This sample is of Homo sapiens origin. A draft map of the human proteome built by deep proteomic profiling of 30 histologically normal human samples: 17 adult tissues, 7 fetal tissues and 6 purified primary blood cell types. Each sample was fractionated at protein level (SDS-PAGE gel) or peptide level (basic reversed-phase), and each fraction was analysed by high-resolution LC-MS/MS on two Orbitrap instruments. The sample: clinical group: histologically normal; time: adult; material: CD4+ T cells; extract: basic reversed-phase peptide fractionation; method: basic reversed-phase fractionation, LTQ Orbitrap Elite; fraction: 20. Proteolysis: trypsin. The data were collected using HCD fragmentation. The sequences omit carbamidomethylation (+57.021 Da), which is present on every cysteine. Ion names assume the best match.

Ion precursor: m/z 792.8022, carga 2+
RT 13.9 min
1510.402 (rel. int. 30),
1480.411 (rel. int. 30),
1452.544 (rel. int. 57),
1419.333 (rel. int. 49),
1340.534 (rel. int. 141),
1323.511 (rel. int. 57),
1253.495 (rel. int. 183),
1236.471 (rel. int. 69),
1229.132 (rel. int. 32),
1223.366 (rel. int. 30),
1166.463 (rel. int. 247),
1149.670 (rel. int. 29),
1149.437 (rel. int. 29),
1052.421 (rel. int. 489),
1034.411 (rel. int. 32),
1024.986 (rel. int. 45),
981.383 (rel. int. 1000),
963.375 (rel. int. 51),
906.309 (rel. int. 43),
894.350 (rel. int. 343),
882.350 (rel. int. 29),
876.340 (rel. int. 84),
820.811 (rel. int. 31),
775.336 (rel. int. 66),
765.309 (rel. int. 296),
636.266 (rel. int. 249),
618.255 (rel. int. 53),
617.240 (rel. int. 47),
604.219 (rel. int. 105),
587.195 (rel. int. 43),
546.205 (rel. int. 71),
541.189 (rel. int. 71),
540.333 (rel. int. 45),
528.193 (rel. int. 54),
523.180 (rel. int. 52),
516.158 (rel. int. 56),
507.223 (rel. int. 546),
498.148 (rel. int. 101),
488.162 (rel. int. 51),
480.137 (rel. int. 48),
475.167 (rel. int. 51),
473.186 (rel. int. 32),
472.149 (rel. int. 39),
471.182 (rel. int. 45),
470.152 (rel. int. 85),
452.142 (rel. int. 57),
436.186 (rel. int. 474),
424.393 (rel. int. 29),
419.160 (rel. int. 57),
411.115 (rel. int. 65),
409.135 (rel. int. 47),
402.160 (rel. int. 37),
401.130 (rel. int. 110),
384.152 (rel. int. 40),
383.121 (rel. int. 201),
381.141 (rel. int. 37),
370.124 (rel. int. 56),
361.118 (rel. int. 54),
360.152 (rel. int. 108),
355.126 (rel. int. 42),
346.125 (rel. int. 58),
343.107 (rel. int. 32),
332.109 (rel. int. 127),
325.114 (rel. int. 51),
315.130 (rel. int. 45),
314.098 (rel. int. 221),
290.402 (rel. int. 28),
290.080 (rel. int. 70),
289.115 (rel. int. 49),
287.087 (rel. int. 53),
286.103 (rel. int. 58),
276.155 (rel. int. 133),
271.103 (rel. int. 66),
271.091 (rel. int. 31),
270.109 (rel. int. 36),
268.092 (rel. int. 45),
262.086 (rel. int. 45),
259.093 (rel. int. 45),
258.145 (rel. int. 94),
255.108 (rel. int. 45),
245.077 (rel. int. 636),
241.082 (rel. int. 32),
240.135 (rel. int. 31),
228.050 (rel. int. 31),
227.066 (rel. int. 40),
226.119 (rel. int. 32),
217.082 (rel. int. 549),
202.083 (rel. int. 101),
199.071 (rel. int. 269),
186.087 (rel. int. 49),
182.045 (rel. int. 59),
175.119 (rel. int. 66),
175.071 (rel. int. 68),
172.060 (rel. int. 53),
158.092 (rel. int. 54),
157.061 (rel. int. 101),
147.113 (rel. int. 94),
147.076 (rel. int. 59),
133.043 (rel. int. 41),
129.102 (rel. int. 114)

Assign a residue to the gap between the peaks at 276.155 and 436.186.
It works out to 160.031, which fits cysteine (C) with carbamidomethylation (residue mass 160.031).

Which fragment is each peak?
{"129.102": "y1-H2O", "133.043": "immonium C(cam)", "147.076": "int. SS-CO", "147.113": "y1", "157.061": "int. SS-H2O", "158.092": "int. NA-CO", "175.071": "int. SS", "186.087": "int. NA", "202.083": "int. SN", "217.082": "a2", "227.066": "b2-H2O", "228.050": "b2-NH3", "241.082": "int. EE-H2O", "245.077": "b2", "258.145": "y2-H2O", "259.093": "int. EE", "262.086": "int. CE-CO", "271.103": "int. SSN-H2O", "276.155": "y2", "289.115": "int. SSN", "290.080": "int. CE", "314.098": "b3-H2O", "332.109": "b3", "343.107": "int. EAC-H2O", "346.125": "int. SEE", "360.152": "int. SSNA", "361.118": "int. EAC", "401.130": "b4-H2O", "402.160": "int. NASE", "419.160": "y3-NH3", "436.186": "y3", "475.167": "int. SEEE", "507.223": "y4", "516.158": "b5-NH3", "587.195": "b6-NH3", "604.219": "b6", "618.255": "y5-H2O", "636.266": "y5", "765.309": "y6", "876.340": "y7-H2O", "894.350": "y7", "963.375": "y8-H2O", "981.383": "y8", "1034.411": "y9-H2O", "1052.421": "y9", "1166.463": "y10", "1236.471": "y11-NH3", "1253.495": "y11", "1323.511": "y12-NH3", "1340.534": "y12", "1452.544": "y13-NH3"}

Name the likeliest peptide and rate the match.
1. N[+0.9840]ESSNASEEEACEK | 99%